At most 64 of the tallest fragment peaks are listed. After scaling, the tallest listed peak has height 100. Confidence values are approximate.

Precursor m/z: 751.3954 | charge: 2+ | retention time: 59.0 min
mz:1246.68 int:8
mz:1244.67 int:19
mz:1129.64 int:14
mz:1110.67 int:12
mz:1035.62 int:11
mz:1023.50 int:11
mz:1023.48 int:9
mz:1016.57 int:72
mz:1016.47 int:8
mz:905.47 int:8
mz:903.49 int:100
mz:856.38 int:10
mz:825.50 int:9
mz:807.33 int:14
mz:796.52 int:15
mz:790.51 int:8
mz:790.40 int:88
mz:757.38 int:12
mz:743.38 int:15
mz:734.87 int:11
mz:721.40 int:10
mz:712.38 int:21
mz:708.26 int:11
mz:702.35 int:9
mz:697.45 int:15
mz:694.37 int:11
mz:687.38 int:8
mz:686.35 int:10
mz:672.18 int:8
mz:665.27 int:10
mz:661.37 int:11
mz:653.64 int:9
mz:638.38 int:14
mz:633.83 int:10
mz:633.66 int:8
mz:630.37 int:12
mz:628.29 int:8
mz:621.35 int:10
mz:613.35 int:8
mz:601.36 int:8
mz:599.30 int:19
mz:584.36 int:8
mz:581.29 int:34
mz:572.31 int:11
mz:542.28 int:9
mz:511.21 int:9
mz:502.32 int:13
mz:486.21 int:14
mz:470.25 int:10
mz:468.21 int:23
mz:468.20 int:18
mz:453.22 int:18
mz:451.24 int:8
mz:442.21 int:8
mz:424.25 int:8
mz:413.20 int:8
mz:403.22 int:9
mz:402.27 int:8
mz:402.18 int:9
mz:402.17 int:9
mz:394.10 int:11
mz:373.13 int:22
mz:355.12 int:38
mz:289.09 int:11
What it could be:
* EQDLLLC(cam)QLELK	99%
PTMs: carbamidomethylation on C7
Calculated mass: 1500.7858 Da
Share of listed intensity explained: 52%
Bond coverage: 7 of 11
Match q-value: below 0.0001
Measured neutral mass: 1500.776 Da
Specificity: one end was not made by the enzyme
Order not fixed by the main ion series: E1-Q2, L9-K12
Peak identities:
903.49,y7
790.40,y6
1016.57,y8
355.12,b3-H2O
581.29,b5-H2O
468.21,b4-H2O
373.13,b3
712.38,b6
599.30,b5
1244.67,y10
486.21,b4
1129.64,y9
502.32,y4
630.37,y5
694.37,b6-H2O
470.25,int(QDLL)
613.35,y5-NH3

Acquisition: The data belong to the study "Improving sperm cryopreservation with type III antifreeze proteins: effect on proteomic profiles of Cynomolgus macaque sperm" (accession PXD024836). Proteolytic enzyme: trypsin. Analysis was carried out on timsTOF Pro.